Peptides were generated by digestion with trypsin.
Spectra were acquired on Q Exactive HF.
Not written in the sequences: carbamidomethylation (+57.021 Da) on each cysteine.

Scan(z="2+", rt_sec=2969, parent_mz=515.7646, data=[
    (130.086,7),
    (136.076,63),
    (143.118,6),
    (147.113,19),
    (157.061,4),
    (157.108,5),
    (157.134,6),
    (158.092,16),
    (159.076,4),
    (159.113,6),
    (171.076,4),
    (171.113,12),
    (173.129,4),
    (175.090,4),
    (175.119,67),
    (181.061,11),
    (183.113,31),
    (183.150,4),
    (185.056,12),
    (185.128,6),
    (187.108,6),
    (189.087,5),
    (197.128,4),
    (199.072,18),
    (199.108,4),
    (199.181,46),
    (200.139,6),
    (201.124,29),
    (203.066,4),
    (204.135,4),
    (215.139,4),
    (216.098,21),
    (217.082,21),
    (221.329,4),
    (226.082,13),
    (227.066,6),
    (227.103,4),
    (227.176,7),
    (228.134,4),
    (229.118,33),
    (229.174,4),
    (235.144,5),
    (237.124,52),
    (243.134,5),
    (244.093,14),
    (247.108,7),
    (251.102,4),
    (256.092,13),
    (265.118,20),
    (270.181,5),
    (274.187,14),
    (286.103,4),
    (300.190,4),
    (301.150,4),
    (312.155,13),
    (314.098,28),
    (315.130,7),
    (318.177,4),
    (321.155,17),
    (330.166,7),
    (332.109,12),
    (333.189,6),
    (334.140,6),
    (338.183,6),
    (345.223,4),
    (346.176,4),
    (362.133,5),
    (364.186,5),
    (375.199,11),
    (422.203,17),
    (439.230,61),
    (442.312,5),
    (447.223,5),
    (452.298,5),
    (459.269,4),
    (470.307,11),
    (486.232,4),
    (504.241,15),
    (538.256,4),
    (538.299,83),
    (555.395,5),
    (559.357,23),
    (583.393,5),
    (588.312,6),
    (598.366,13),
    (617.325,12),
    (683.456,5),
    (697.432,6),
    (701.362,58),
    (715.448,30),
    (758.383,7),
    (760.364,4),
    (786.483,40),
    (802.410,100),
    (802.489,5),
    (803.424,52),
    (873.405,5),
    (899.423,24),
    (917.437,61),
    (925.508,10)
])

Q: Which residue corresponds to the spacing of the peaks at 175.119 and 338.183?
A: The match is tyrosine (Y): gap 163.064, residue mass 163.063.

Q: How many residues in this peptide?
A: 8 residues.

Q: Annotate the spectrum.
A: {"y1": 175.119, "y2": 338.183, "y3": 439.230, "y4": 538.299, "y5": 701.362, "y6": 802.410, "y7": 917.437, "b2": 229.118, "b3": 330.166, "y1-H2O": 157.108, "y1-NH3": 158.092, "y2-NH3": 321.155, "y3-NH3": 422.203, "y7-H2O": 899.423, "b3-H2O": 312.155, "a2": 201.124, "int(DT-CO)": 189.087, "int(DT-H2O)": 199.072, "int(DT)": 217.082, "int(TY-CO)": 237.124, "int(TY-H2O)": 247.108, "int(TY)": 265.118, "int(TYV-H2O)": 346.176, "int(TYV)": 364.186, "imm Y": 136.076}

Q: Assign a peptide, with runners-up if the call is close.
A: LDTYVTYR - almost certain

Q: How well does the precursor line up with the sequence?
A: Error +1.5 ppm vs. calculated m/z 515.7638.

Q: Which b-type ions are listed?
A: b2 and b3.

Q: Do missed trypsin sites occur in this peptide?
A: No missed sites.

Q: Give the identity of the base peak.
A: m/z 802.410 = y6; the last 6 residues (TYVTYR), charge 1+.